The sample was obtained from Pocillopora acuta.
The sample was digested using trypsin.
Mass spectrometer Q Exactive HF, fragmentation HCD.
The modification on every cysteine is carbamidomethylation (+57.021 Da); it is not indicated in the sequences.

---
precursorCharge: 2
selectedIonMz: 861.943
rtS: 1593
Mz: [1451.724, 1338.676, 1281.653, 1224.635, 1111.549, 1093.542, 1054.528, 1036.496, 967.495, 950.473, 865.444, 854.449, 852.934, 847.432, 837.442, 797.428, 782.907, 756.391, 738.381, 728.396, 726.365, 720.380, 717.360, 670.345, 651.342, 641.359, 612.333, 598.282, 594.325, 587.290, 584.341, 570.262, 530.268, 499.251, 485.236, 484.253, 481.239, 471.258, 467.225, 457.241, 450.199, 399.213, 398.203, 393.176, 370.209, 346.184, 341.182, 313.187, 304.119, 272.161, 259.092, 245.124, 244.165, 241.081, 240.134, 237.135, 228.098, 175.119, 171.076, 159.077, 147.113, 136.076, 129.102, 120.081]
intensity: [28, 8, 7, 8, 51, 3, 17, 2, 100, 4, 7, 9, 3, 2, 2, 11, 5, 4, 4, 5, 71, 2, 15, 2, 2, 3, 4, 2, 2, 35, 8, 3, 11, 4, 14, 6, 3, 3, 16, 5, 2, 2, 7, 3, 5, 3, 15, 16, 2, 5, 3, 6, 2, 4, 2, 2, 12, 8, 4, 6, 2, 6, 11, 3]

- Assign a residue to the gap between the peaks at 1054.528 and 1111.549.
  The gap is 57.021, which matches glycine (G), residue mass 57.021.

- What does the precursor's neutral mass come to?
  Neutral mass: 1721.871 Da; formula: (m/z − 1.00728) × 2.

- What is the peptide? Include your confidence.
  TGLP[+15.9949]GGLGSP[+15.9949]GPIGPSGNR
Match confidence: fairly confident
Not ruled out: n/a

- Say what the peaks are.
  175.119 y1 | 346.184 y3 | 530.268 y5 | 587.290 y6 | 797.428 y8 | 854.449 y9 | 967.495 y10 | 484.253 y10++ | 1054.528 y11 | 1111.549 y12 | 1224.635 y13 | 1281.653 y14 | 1338.676 y15 | 1451.724 y16 | 726.365 y16++ | 782.907 y17++ | 159.077 b2 | 272.161 b3 | 499.251 b6 | 612.333 b7 | 756.391 b9 | 570.262 y6-NH3 | 950.473 y10-NH3 | 1093.542 y12-H2O | 717.360 y16-H2O++ | 481.239 b6-H2O | 594.325 b7-H2O | 651.342 b8-H2O | 738.381 b9-H2O | 244.165 a3 | 471.258 a6 | 584.341 a7 | 728.396 a9 | 852.934 parent-H2O++ | 171.076 P[+15.9949]G internal | 228.098 P[+15.9949]GG internal | 341.182 GLP[+15.9949]G internal | 398.203 P[+15.9949]GGLG internal | 485.236 P[+15.9949]GGLGS internal

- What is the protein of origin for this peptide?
  Uncharacterized protein (PMEA_00014103, A0AAU9WZH1, Pocillopora meandrina), residues 482 to 500.

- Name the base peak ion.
  The identity of the m/z 967.495 peak is y10: the last 10 residues (PGPIGPSGNR), charge 1+.